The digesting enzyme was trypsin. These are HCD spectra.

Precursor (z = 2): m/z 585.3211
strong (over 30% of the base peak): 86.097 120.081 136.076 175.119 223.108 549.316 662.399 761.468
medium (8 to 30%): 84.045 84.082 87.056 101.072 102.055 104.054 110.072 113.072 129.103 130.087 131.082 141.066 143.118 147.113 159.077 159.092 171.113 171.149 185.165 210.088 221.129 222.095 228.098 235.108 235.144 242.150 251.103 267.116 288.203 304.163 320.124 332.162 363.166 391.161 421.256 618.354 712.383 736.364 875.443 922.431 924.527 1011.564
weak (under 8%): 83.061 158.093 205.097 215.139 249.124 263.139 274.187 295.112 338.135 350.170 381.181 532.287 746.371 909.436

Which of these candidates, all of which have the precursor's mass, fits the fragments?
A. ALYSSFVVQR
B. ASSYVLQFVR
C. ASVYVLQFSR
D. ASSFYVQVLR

ASSYVLQFVR (B).

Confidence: 99%
Peak annotations:
y1: 175.119
y2: 274.187
y3: 421.256
y4: 549.316
y5: 662.399
y6: 761.468
y7: 924.527
y8: 1011.564
b2: 159.077
y1-NH3: 158.093
y4-NH3: 532.287
b2-H2O: 141.066
b3-H2O: 228.098
b4-H2O: 391.161
a2: 131.082
internal SY-CO: 223.108
internal YV-CO: 235.144
internal LQ: 242.150
internal SY: 251.103
internal YV: 263.139
internal SSY-H2O: 320.124
internal SYV-H2O: 332.162
internal SSY: 338.135
internal SYV: 350.170
immonium Q-NH3: 84.045
immonium L/I: 86.097
immonium Q: 101.072
immonium F: 120.081
immonium Y: 136.076